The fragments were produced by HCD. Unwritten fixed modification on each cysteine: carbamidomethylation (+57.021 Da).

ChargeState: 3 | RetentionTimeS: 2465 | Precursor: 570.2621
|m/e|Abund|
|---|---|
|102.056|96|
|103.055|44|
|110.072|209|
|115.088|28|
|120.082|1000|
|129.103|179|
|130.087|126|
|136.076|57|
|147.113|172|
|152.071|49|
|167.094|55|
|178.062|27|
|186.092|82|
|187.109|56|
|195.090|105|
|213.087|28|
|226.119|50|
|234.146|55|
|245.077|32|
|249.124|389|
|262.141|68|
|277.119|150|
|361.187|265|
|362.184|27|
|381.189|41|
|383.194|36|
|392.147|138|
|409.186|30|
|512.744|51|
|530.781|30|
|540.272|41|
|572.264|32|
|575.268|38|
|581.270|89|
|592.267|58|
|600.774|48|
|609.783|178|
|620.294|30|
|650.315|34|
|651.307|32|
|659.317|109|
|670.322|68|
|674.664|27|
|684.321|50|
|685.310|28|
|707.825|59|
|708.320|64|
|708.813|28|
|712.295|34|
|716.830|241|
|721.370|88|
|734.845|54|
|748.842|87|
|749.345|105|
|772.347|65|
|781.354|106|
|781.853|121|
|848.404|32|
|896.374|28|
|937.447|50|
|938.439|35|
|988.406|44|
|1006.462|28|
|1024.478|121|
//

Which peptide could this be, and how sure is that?
1. FEDVGHSTDAREMSK (secure)

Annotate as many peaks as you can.
immonium E (102.056), immonium H (110.072), immonium F (120.082), y1-H2O (129.103), y1-NH3 (130.087), y1 (147.113), int. GH-CO (167.094), int. GH (195.090), y2 (234.146), int. ED (245.077), a2 (249.124), b2 (277.119), y6++ (361.187), int. VGHS (381.189), b3 (392.147), int. DVGH (409.186), y9++ (512.744), y10-H2O++ (572.264), y10++ (581.270), y11-H2O++ (600.774), y11++ (609.783), y12-H2O++ (650.315), y12++ (659.317), y13-H2O++ (707.825), y13-NH3++ (708.320), y13++ (716.830), y6 (721.370), y14-H2O++ (772.347), y14++ (781.354), y14++ isotope (781.853), y8 (937.447), b9 (988.406), y9-H2O (1006.462), y9 (1024.478)

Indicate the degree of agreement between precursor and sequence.
m/z calculated: 570.2580. Resulting error: +7.1 ppm.

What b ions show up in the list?
b2, b3 and b9.

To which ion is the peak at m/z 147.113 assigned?
m/z 147.113 corresponds to y1, i.e. the last residue (K), charge 1+.

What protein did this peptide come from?
Cytochrome b5 (CYB5A, P00167), residues 63 to 77.